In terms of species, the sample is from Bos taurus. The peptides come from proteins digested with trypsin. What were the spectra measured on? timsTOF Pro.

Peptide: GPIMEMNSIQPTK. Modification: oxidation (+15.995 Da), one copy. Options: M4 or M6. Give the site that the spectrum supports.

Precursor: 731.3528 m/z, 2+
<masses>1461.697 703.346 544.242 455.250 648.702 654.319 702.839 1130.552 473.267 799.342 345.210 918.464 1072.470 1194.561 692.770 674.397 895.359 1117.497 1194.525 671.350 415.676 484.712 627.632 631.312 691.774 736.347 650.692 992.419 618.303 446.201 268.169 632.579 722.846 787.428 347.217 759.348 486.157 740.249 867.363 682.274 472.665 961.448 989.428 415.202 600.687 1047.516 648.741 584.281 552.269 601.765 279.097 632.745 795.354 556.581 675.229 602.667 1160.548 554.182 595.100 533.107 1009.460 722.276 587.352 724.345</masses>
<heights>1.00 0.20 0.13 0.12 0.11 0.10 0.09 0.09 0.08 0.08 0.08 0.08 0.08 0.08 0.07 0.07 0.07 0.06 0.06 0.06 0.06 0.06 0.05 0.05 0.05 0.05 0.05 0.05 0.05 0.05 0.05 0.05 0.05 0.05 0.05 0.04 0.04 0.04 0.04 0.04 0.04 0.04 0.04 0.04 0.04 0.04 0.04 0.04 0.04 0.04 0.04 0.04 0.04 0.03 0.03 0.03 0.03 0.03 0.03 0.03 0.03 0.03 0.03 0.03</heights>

The observation of b4 at 415.202, b5 at 544.242 and y8 at 918.464 is consistent with M4 and inconsistent with M6. Site = M4; peptide = GPIM[Oxidation]EMNSIQPTK.

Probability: 99%
Peak annotations: 268.169 [b3], 345.210 [y3], 415.202 [b4], 473.267 [y4], 544.242 [b5], 654.319 [y11 2+], 702.839 [y12 2+], 722.846 [parent-NH3 2+], 787.428 [y7], 918.464 [y8], 961.448 [a9], 989.428 [b9], 1047.516 [y9], 1117.497 [b10], 1130.552 [y10-CH4SO], 1194.561 [y10], 1461.697 [parent]